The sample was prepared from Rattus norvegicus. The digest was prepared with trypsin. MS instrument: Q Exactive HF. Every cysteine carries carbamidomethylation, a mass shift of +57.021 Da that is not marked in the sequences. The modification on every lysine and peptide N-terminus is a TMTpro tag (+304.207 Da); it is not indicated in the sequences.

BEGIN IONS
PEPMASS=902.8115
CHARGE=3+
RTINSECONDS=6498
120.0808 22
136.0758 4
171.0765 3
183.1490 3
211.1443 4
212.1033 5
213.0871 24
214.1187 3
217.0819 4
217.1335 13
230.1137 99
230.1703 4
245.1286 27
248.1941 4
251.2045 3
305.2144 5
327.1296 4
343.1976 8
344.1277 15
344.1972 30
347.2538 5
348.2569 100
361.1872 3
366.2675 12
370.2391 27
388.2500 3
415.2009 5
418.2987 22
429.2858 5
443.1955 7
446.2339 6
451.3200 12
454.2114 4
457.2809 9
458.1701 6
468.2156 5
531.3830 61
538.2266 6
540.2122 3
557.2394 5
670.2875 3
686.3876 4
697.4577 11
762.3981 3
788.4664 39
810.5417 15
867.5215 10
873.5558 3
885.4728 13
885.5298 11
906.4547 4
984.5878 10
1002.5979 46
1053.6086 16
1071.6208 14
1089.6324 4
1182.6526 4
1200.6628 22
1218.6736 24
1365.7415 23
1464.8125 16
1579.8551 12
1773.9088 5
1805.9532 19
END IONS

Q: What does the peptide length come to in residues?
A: The peptide is 21 residues long.

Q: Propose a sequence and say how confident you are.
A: {"ILPCLTSEFVNPDMVPFVLPN": "99%"}

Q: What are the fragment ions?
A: 120.08 = imm. F, 183.15 = int(LP-CO), 211.14 = int(LP), 212.10 = y2-H2O+, 213.09 = y2-NH3+, 214.12 = int(VN), 217.08 = int(SE), 217.13 = int(PF-CO), 230.11 = y2+, 245.13 = int(PF), 305.21 = tag ion, 327.13 = int(NPD), 343.20 = y3+, 344.13 = int(PDM), 344.20 = int(VPF), 361.19 = int(FVN), 418.30 = b1+, 443.20 = int(PDMV), 457.28 = int(PFVL), 458.17 = int(NPDM), 531.38 = b2+, 686.39 = y6+, 788.47 = b4+, 984.59 = b6-H2O+, 1002.60 = b6+, 1071.62 = b7-H2O+, 1089.63 = b7+, 1200.66 = b8-H2O+, 1218.67 = b8+, 1365.74 = b9+, 1464.81 = b10+, 1773.91 = b13-NH3+

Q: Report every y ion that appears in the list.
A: y2, y3 and y6.